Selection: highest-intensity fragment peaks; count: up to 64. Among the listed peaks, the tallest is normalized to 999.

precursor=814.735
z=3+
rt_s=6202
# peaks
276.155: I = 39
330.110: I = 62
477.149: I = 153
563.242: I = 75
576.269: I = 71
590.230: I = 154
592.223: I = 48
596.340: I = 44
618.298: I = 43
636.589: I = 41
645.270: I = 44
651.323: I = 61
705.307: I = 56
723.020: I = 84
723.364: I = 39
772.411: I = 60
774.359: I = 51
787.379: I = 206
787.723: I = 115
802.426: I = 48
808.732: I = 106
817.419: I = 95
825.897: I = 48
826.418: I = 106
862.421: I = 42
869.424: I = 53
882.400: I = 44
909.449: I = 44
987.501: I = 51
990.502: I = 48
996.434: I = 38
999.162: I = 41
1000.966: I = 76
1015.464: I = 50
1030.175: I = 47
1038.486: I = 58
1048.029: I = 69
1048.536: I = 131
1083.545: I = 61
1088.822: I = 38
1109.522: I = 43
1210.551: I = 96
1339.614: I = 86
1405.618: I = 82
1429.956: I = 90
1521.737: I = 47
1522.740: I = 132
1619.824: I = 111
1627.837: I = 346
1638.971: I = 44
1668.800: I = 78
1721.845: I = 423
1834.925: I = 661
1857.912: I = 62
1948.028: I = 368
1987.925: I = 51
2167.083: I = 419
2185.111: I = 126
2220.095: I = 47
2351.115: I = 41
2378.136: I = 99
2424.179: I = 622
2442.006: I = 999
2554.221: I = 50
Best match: EM[Oxidation]AM[Oxidation]LIAQALQTINYGRDDEK
Confidence: high
Competing matches: -
Chemical formula: C102H168N28O37S2
Share of listed intensity explained: 35%
Bond coverage: 12 of 20
Measured neutral mass: 2441.183 Da
Annotation: 276.155 is y2, 330.110 is b3-18, 477.149 is b4-18, 590.230 is b5-18, 774.359 is b7-18, 808.732 is precursor-18^3+, 825.897 is y14^2+, 882.400 is y7, 909.449 is y16-17^2+, 996.434 is y8, 1048.029 is y18^2+, 1048.536 is y18^2+ iso1, 1083.545 is y19^2+, 1109.522 is y9, 1210.551 is y10, 1522.740 is y13, 1721.845 is y15, 1834.925 is y16, 1948.028 is y17

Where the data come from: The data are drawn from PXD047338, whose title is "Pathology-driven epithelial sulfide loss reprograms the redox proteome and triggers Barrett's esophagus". Taxon: Homo sapiens. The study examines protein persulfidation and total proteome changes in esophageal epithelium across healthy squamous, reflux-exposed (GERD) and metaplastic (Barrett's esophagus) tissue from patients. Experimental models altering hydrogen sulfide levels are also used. Sample details: material: esophageal biopsy. Digestion protease: trypsin. The instrument used was timsTOF Pro 2.